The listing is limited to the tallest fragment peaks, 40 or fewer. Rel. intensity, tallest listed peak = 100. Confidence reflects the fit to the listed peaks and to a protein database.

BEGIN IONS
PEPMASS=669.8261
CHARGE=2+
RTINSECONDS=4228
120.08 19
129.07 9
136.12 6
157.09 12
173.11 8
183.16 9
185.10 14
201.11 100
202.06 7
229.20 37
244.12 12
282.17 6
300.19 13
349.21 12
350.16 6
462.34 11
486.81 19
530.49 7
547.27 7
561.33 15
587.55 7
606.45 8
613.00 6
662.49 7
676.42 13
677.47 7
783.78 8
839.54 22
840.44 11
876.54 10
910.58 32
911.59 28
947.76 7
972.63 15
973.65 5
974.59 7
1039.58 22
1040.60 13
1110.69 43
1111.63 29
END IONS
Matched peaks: y3+ +SDK at 349.21; y4+ +L at 462.34; y5+ +V at 561.33; y6+ +D at 676.42; y7+ +Y at 839.54; y8+ +A at 910.58; y9+ +E at 1039.58; y10+ +A at 1110.69; b2+ +DI at 229.20; b3+ +A at 300.19; y2-H2O+ at 244.12; b3-H2O+ at 282.17; b9-H2O+ at 972.63; a2+ at 201.11; imm(Y) at 136.12; y6+ isotope at 677.47; y7+ isotope at 840.44; b9-H2O+ isotope at 973.65; y9+ isotope at 1040.60; y10+ isotope at 1111.63
Assignment: DIAEAYDVLSDK
Probability: 99%
Modifications: none
Theoretical neutral mass: 1337.6351 Da
Mass error: +1.9 ppm
Backbone bonds with an ion: 8 of 11
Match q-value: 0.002
From protein: Heat shock protein 40, putative (TGME49_265310, A0A125YIC6)
Position in protein: 51-62
Observed mass: 1337.638 Da

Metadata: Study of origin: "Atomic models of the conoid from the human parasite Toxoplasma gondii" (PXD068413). The sample under study is from Toxoplasma gondii. Proteins were subjected to digestion with trypsin. MS/MS acquired on Orbitrap Eclipse. The fragment scans are low resolution (about ±0.5 m/z).